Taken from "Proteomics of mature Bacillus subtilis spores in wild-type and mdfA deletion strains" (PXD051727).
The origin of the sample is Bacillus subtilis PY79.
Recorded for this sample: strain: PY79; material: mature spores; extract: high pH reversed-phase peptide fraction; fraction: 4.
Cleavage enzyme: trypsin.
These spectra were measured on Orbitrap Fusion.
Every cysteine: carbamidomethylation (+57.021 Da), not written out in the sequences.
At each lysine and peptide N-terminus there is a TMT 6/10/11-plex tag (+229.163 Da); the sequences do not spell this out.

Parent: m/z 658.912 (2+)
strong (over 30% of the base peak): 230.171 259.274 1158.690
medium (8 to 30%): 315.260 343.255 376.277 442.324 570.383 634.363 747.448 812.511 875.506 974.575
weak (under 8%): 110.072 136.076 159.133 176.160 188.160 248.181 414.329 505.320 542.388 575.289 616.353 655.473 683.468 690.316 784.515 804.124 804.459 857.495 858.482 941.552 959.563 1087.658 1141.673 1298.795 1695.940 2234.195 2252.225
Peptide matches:
  LVQLEEK 0.99
Mods: only the fixed ones; Elemental formula: C54[13C]8H107N11[15N]2O17; Matched intensity: 50%; From protein: Surfactin synthase subunit 2 (srfAB, Q04747); Residues: 1167-1173; Organism: Bacillus subtilis; Precursor neutral mass: 1315.809 Da
Labelled peaks: 376.28: y1, 505.32: y2, 634.36: y3, 747.45: y4, 875.51: y5, 974.58: y6, 343.26: b1, 442.32: b2, 570.38: b3, 683.47: b4, 812.51: b5, 941.55: b6, 616.35: y3-H2O, 857.50: y5-H2O, 858.48: y5-NH3, 315.26: a1, 414.33: a2, 542.39: a3, 655.47: a4, 784.52: a5, 230.17: whole tag